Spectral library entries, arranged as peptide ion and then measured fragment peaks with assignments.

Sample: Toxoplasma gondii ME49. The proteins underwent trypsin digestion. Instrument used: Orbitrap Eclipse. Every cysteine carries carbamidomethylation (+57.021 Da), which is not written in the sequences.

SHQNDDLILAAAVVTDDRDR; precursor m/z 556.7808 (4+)
• mz:110.071 ab:2464 = immonium H
• mz:120.080 ab:594
• mz:129.102 ab:331
• mz:130.085 ab:180
• mz:130.478 ab:132
• mz:136.075 ab:500
• mz:138.066 ab:429
• mz:143.081 ab:232
• mz:143.118 ab:167
• mz:147.113 ab:226
• mz:157.133 ab:246
• mz:159.091 ab:147
• mz:171.112 ab:161
• mz:175.119 ab:929 = y1+
• mz:178.133 ab:451
• mz:185.128 ab:381
• mz:186.240 ab:168
• mz:199.144 ab:175
• mz:199.181 ab:514
• mz:201.123 ab:227
• mz:211.143 ab:171
• mz:223.155 ab:4453
• mz:225.099 ab:298 = b2+
• mz:227.174 ab:208
• mz:242.150 ab:342 = int AAV
• mz:251.150 ab:5292
• mz:256.167 ab:222 = int LAA
• mz:288.203 ab:194
• mz:290.159 ab:289
• mz:313.187 ab:200 = int AAAV
• mz:353.154 ab:222 = b3+
• mz:419.219 ab:846
• mz:437.227 ab:496
• mz:438.716 ab:288 = y7++
• mz:488.245 ab:326 = y8++
• mz:506.251 ab:201
• mz:523.764 ab:766 = y9++
• mz:547.796 ab:1301
• mz:559.283 ab:2058 = y10++
• mz:589.345 ab:1194
• mz:594.802 ab:2580 = y11++
• mz:651.344 ab:2832 = y12++
• mz:676.378 ab:2052
• mz:697.252 ab:1096 = b6+
• mz:707.889 ab:551 = y13++
• mz:708.376 ab:377
• mz:782.336 ab:296 = a7+
• mz:783.354 ab:205
• mz:793.310 ab:334 = b7-NH3+
• mz:810.337 ab:2324 = b7+
• mz:859.375 ab:281
• mz:862.456 ab:9999
• mz:887.381 ab:216
• mz:923.421 ab:1322 = b8+
• mz:975.539 ab:3073
• mz:1014.491 ab:282
• mz:1432.379 ab:310
Confidence: high, 99%

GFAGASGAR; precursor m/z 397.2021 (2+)
• mz:72.081 ab:558
• mz:84.044 ab:1523
• mz:84.081 ab:1892
• mz:86.096 ab:4253
• mz:101.071 ab:310 = int AG-CO
• mz:102.055 ab:1523
• mz:110.071 ab:2167
• mz:112.087 ab:410 = immonium R-NH3
• mz:115.087 ab:380
• mz:120.081 ab:5927 = immonium F
• mz:129.066 ab:607 = int AG
• mz:129.102 ab:3327
• mz:130.086 ab:980
• mz:136.076 ab:1212
• mz:147.113 ab:1131
• mz:155.082 ab:3034
• mz:157.133 ab:338
• mz:158.092 ab:518 = y1-NH3+
• mz:173.092 ab:780
• mz:175.119 ab:3032 = y1+
• mz:177.102 ab:9999 = a2+
• mz:181.520 ab:424
• mz:183.077 ab:674
• mz:191.119 ab:347
• mz:201.088 ab:291
• mz:201.123 ab:1254
• mz:205.097 ab:3335 = b2+
• mz:227.066 ab:353
• mz:229.119 ab:389
• mz:231.112 ab:340
• mz:240.135 ab:467
• mz:245.077 ab:367
• mz:257.139 ab:551
• mz:272.149 ab:346
• mz:276.134 ab:494 = b3+
• mz:285.135 ab:607
• mz:286.151 ab:597 = y3-NH3+
• mz:303.178 ab:537 = y3+
• mz:304.162 ab:603
• mz:310.177 ab:296
• mz:316.672 ab:838
• mz:340.151 ab:377
• mz:344.158 ab:286
• mz:373.181 ab:456 = y4-NH3+
• mz:390.210 ab:2033 = y4+
• mz:413.195 ab:331
• mz:423.223 ab:299
• mz:432.257 ab:1243
• mz:456.234 ab:356
• mz:461.247 ab:1306 = y5+
• mz:484.229 ab:610
• mz:486.241 ab:757
• mz:500.258 ab:375 = y6-H2O+
• mz:518.268 ab:6889 = y6+
• mz:534.258 ab:433
• mz:552.268 ab:854
• mz:561.299 ab:1542
• mz:571.293 ab:373 = y7-H2O+
• mz:572.275 ab:332 = y7-NH3+
• mz:589.305 ab:8661 = y7+
• mz:616.329 ab:366
• mz:632.335 ab:2546
• mz:680.351 ab:1260
• mz:745.419 ab:351
Confidence: high, 99%

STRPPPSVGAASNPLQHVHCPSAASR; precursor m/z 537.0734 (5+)
• mz:110.071 ab:1579 = immonium H
• mz:129.102 ab:1590
• mz:147.113 ab:1190
• mz:169.133 ab:1731
• mz:172.072 ab:1103
• mz:175.119 ab:1961 = y1+
• mz:186.088 ab:1055
• mz:217.137 ab:2463
• mz:242.113 ab:1012
• mz:242.150 ab:1018 = int LQ
• mz:256.153 ab:1944
• mz:270.150 ab:2096 = b5++
• mz:345.189 ab:2434 = b3+
• mz:359.189 ab:2744
• mz:388.724 ab:1374
• mz:407.715 ab:5576
• mz:430.223 ab:1003
• mz:443.205 ab:1301 = y8++
• mz:445.233 ab:3574
• mz:449.232 ab:1904
• mz:458.241 ab:1354
• mz:480.773 ab:1731
• mz:487.245 ab:1632 = y13+++
• mz:487.583 ab:2206 = y13+++ isotope
• mz:519.267 ab:1838
• mz:528.271 ab:1399
• mz:561.274 ab:1750 = y10++
• mz:580.309 ab:1836
• mz:588.312 ab:5200 = y6+
• mz:614.400 ab:1074
• mz:615.405 ab:1963
• mz:616.294 ab:1535 = y11-H2O++
• mz:616.788 ab:2012 = y11-NH3++
• mz:618.331 ab:1514 = b6-H2O+
• mz:625.299 ab:1011 = y11++
• mz:674.323 ab:1186
• mz:675.378 ab:1477
• mz:676.376 ab:2431
• mz:681.836 ab:1011 = y12++
• mz:695.382 ab:1700 = a7+
• mz:705.369 ab:5776 = b7-H2O+
• mz:714.476 ab:1189
• mz:717.377 ab:1597
• mz:723.380 ab:6244 = b7+
• mz:730.368 ab:9999 = y13++
• mz:748.347 ab:3091 = y7+
• mz:759.426 ab:1598
• mz:779.406 ab:1157
• mz:787.393 ab:1872 = y14++
• mz:788.455 ab:1658
• mz:789.461 ab:2492
• mz:814.422 ab:4443
• mz:828.495 ab:1841
• mz:829.497 ab:5790
• mz:830.907 ab:1835 = y15++
• mz:832.419 ab:1706
• mz:860.416 ab:993
• mz:866.426 ab:1561 = y16++
• mz:885.400 ab:4160 = y8+
• mz:888.463 ab:1752
• mz:930.954 ab:1009
• mz:960.532 ab:1483
• mz:984.461 ab:1637 = y9+
• mz:1121.523 ab:1572 = y10+
Confidence: high, 99%

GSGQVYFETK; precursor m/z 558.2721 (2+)
• mz:84.044 ab:3772 = immonium E-H2O
• mz:84.080 ab:4516 = immonium K-NH3
• mz:86.096 ab:2654
• mz:102.055 ab:2157 = immonium E
• mz:110.071 ab:2344
• mz:111.395 ab:1959
• mz:116.071 ab:2302
• mz:129.065 ab:5624
• mz:129.102 ab:9574 = y1-H2O+
• mz:130.086 ab:3137 = y1-NH3+
• mz:136.076 ab:2384 = immonium Y
• mz:143.081 ab:3840
• mz:145.061 ab:2245 = b2+
• mz:147.113 ab:4912 = y1+
• mz:181.520 ab:6147
• mz:240.098 ab:5341
• mz:248.161 ab:4194 = y2+
• mz:254.151 ab:3037
• mz:262.388 ab:2379
• mz:455.229 ab:2215
• mz:470.273 ab:9081
• mz:524.274 ab:3161 = y4+
• mz:579.332 ab:2408
• mz:687.333 ab:9564 = y5+
• mz:715.394 ab:6240
• mz:727.409 ab:4316
• mz:727.910 ab:9999
• mz:786.403 ab:5654 = y6+
• mz:914.469 ab:2359 = y7+
• mz:931.487 ab:3835
• mz:971.477 ab:2466 = y8+
Confidence: high, 99%